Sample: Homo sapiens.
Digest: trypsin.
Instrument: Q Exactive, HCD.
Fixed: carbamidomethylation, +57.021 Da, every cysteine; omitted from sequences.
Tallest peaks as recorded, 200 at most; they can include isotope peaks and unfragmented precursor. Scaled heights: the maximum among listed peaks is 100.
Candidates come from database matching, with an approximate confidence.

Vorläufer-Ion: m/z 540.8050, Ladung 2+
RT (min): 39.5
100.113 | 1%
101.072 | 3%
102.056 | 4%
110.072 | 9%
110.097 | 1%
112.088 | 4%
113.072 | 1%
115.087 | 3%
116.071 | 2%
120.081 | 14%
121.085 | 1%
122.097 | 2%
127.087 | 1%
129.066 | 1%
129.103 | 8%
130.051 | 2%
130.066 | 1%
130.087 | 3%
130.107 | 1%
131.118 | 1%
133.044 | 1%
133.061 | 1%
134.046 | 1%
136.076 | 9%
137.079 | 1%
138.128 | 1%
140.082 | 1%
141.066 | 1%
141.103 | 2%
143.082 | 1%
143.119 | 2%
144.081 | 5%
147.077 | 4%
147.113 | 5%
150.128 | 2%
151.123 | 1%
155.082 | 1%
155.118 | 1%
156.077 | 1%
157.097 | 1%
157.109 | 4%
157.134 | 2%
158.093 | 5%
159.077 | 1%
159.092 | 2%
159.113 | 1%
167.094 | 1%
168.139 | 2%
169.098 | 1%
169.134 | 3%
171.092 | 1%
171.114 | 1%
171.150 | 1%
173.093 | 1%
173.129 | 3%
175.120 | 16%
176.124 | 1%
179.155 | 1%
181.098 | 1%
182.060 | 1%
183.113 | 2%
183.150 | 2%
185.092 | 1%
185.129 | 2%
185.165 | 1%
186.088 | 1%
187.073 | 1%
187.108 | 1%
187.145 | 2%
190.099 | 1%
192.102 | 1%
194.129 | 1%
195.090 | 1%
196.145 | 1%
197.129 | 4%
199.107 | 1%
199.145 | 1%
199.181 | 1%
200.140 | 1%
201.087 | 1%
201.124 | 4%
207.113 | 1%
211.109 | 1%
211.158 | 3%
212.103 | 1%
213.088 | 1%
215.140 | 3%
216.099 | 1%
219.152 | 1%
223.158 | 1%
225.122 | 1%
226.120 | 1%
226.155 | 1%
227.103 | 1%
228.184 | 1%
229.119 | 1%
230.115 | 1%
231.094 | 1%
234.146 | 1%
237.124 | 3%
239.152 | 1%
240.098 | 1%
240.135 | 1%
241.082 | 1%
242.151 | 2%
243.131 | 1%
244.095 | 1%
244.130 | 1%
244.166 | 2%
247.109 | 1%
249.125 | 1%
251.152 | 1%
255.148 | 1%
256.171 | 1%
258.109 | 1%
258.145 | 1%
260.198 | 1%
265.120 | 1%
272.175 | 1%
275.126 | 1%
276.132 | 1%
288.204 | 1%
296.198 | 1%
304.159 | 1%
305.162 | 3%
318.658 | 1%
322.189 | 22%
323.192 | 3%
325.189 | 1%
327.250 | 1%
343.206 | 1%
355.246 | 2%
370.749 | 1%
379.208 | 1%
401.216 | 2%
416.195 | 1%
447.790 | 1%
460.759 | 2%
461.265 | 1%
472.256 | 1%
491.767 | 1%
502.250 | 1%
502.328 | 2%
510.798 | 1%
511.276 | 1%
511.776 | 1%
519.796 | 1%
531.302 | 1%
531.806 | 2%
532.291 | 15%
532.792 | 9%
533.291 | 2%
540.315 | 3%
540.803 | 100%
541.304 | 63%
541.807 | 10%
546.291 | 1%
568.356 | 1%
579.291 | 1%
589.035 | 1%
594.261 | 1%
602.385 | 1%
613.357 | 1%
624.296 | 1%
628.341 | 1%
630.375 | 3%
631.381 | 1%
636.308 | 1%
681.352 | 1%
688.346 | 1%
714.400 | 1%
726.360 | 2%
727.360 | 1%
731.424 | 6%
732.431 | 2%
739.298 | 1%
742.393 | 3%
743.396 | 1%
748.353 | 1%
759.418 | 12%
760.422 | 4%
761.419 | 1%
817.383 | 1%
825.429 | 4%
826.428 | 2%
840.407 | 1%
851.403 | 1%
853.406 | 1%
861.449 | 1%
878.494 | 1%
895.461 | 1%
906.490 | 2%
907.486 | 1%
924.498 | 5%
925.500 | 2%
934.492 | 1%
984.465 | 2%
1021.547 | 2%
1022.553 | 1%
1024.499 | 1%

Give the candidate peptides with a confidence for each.
RVVFQEFR [99%]

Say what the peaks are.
{"540.803": "parent²⁺", "541.304": "parent²⁺ iso1", "322.189": "y2", "175.120": "y1", "532.291": "parent-NH3²⁺", "120.081": "imm. F", "759.418": "b6", "541.807": "parent²⁺ iso2", "532.792": "parent-NH3²⁺ iso1", "731.424": "a6", "158.093": "y1-NH3", "924.498": "y7", "102.056": "imm. E", "760.422": "b6 iso1", "825.429": "y6", "157.109": "y1-H2O", "112.088": "imm. R-NH3", "305.162": "y2-NH3", "323.192": "y2 iso1", "742.393": "b6-NH3", "630.375": "b5", "101.072": "imm. Q", "355.246": "b3", "726.360": "y5", "732.431": "a6 iso1", "906.490": "b7", "925.500": "y7 iso1", "533.291": "parent-NH3²⁺ iso2", "826.428": "y6 iso1", "878.494": "a7", "239.152": "b2-NH3", "121.085": "imm. F iso1", "907.486": "b7 iso1", "579.291": "y4", "631.381": "b5 iso1", "176.124": "y1 iso1", "228.184": "a2", "761.419": "b6 iso2", "743.396": "b6-NH3 iso1", "727.360": "y5 iso1", "327.250": "a3"}

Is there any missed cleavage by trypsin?
Number missed: 1, directly after R1.

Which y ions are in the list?
y1, y2, y4, y5, y6 and y7.

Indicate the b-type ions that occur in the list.
b3, b5, b6 and b7.

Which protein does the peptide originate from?
Myosin-9 (MYH9, P35579), residues 711 to 718.